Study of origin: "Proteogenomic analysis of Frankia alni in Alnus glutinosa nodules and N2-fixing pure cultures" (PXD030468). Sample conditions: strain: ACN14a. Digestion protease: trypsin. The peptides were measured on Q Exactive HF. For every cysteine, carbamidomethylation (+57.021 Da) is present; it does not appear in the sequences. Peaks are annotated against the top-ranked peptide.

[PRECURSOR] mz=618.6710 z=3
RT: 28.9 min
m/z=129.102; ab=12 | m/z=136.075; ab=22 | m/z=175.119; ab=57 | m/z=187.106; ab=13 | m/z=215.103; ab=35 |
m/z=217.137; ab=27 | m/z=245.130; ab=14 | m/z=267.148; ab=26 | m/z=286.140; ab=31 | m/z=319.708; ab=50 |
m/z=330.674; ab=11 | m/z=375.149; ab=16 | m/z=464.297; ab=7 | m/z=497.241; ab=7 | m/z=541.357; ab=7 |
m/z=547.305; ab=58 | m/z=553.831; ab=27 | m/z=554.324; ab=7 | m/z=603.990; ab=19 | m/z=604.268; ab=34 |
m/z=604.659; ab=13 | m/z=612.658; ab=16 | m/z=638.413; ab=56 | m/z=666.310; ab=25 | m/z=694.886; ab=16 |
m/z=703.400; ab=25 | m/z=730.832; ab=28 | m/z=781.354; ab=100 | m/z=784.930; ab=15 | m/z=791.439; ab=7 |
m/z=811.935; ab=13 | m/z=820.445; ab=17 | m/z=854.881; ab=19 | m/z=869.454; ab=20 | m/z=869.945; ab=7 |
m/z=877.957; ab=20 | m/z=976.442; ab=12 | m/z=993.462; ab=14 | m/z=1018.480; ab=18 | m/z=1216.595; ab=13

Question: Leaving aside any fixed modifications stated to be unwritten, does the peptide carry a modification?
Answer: Negative.

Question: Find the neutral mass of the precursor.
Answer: Applying (m/z − 1.00728) × 3 yields 1852.991 Da.

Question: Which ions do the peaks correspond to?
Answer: 175.119 y1 +R | 541.357 y4 +PLR | 638.413 y5 +P | 319.708 y5^2 | 553.831 y9^2 | 703.400 y12^2 +LAD | 784.930 y13^2 +Y | 820.445 y14^2 +A | 547.305 y14^3 | 877.957 y15^2 +D | 215.103 b2 +VD | 286.140 b3 +A | 1018.480 b9 | 1216.595 b11 +PT | 694.886 y12-NH3^2 | 811.935 y14-NH3^2 | 869.454 y15-NH3^2 | 187.106 a2 | 612.658 parent-H2O^3 | 464.297 int PPLR | 136.075 Imm-Y

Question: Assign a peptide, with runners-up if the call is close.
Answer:
  VDAYLADRNPTPPLRR - 0.99